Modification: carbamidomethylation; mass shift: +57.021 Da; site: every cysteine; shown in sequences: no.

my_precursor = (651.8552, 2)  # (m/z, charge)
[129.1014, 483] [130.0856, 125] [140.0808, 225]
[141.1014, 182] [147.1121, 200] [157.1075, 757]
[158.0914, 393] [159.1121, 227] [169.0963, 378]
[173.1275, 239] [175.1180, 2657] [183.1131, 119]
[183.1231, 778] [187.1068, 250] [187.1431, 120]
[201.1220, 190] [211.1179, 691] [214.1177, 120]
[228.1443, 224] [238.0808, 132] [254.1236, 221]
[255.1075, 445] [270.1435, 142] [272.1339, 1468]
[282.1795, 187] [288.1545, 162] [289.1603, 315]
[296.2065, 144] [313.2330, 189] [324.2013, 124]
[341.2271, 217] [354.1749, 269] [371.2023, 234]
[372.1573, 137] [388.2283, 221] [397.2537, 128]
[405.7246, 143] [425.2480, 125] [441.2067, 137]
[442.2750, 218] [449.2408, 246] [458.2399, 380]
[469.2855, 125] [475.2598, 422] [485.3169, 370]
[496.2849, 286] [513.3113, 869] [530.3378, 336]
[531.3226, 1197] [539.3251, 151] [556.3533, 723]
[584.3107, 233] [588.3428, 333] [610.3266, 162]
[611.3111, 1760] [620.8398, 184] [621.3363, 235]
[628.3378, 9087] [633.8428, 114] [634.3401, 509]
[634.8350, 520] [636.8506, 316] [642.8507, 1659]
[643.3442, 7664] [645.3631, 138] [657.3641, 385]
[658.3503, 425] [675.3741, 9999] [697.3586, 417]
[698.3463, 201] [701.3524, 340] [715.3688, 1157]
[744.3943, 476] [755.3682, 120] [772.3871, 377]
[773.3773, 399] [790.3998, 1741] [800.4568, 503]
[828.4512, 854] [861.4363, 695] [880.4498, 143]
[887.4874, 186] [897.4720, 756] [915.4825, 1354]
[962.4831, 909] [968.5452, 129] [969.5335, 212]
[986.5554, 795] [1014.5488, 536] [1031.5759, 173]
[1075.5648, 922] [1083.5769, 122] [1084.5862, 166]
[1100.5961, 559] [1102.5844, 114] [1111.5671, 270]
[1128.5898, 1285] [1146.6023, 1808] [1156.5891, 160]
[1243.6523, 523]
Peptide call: RALTAN[Deamidated]SISVNR [0.99]
Elemental formula: C53H95N19O19; Precursor mass error: -7.1 ppm; Explained intensity: 83%; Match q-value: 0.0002; Taxon: Flavobacterium johnsoniae; Neutral mass: 1301.696 Da; Residues the ladder does not order: none
Matched peaks:
* 175.1180 = y1+
* 289.1603 = y2+
* 388.2283 = y3+
* 475.2598 = y4+
* 588.3428 = y5+
* 675.3741 = y6+
* 790.3998 = y7+
* 861.4363 = y8+
* 962.4831 = y9+
* 1075.5648 = y10+
* 1146.6023 = y11+
* 228.1443 = b2+
* 341.2271 = b3+
* 442.2750 = b4+
* 513.3113 = b5+
* 628.3378 = b6+
* 715.3688 = b7+
* 828.4512 = b8+
* 915.4825 = b9+
* 1014.5488 = b10+
* 1128.5898 = b11+
* 157.1075 = y1-H2O+
* 158.0914 = y1-NH3+
* 272.1339 = y2-NH3+
* 371.2023 = y3-NH3+
* 657.3641 = y6-H2O+
* 658.3503 = y6-NH3+
* 772.3871 = y7-H2O+
* 773.3773 = y7-NH3+
* 211.1179 = b2-NH3+
* 324.2013 = b3-NH3+
* 425.2480 = b4-NH3+
* 496.2849 = b5-NH3+
* 610.3266 = b6-H2O+
* 611.3111 = b6-NH3+
* 697.3586 = b7-H2O+
* 698.3463 = b7-NH3+
* 405.7246 = b8-H2O++
* 897.4720 = b9-H2O+
* 449.2408 = b9-H2O++
* 1111.5671 = b11-NH3+
* 313.2330 = a3+
* 485.3169 = a5+
* 800.4568 = a8+
* 887.4874 = a9+
* 986.5554 = a10+
* 1100.5961 = a11+
* 642.8507 = p-H2O++
* 643.3442 = p-NH3++
* 159.1121 = int(SV-CO)
* 169.0963 = int(SV-H2O)
* 173.1275 = int(SI-CO)
* 183.1131 = int(SI-H2O)
* 187.1068 = int(SV)
* 201.1220 = int(SI)
* 214.1177 = int(VN)
* 270.1435 = int(SIS-H2O)
* 288.1545 = int(SIS)

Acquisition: Sample species: Flavobacterium johnsoniae UW101. Sample details: strain: UW101; material: soluble fraction; extract: SDS-PAGE gel bands, trypsin digest. The enzyme used for digestion was trypsin. Analysis was carried out on Orbitrap Fusion Lumos.